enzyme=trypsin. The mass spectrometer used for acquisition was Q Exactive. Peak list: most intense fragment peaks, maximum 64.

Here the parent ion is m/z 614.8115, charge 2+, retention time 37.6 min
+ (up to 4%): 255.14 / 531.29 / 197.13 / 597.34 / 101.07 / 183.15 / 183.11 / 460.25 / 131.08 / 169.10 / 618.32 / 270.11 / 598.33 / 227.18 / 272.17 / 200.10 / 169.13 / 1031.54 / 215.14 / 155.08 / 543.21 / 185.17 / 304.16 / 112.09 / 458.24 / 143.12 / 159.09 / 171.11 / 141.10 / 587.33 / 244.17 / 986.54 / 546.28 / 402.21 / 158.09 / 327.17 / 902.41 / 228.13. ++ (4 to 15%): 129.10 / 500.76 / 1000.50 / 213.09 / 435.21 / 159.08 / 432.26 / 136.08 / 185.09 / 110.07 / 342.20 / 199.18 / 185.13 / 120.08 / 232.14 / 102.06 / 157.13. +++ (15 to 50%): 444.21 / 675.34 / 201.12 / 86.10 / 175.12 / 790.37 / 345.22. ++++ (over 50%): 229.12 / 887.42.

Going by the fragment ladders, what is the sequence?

A precursor at m/z 614.8115 with charge 2+ means a neutral mass of 1227.608 Da.

y series read C-terminus first; origin at water plus a proton (19.018):
y1 175.12: +156.10 = R
y2 232.14: +57.02 = G
y3 345.22: +113.08 = L/I
y4 460.25: +115.03 = D
y5 531.29: +71.04 = A
y6 618.32: +87.03 = S
y7 675.34: +57.02 = G
y8 790.37: +115.03 = D
y9 887.42: +97.05 = P
y10 1000.50: +113.08 = L/I
Delta mass, final y ion to intact peptide (MH+): 228.12 = possibly D + L/I, or E + V (order not shown)

Reading from the N-terminal end, the b series starts at a proton (1.007):
b2 229.12: +228.11 = possibly D + L/I, or E + V, or M + P (order not shown)
b3 342.20: +113.08 = L/I

So far the sequence reads (228.11 Da)LPDGSADLGR, with masses in place of the unread parts. Any L could be I.

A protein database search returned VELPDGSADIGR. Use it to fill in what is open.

The gap of 228.11 is VE, calculated 228.111.
Peptide mass: 1227.610 Da (calculated).

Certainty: 99%
Explained peaks:
175.12,y1
232.14,y2
345.22,y3
460.25,y4
531.29,y5
618.32,y6
675.34,y7
790.37,y8
887.42,y9
444.21,y9^2
1000.50,y10
500.76,y10^2
229.12,b2
342.20,b3
158.09,y1-NH3
435.21,y9-H2O^2
201.12,a2
131.08,internal-SA-CO
143.12,internal-IG-CO
159.08,internal-SA
171.11,internal-IG
185.09,internal-PD-CO
213.09,internal-PD
270.11,internal-PDG
543.21,internal-PDGSAD
86.10,imm. L/I
102.06,imm. E
112.09,imm. R-NH3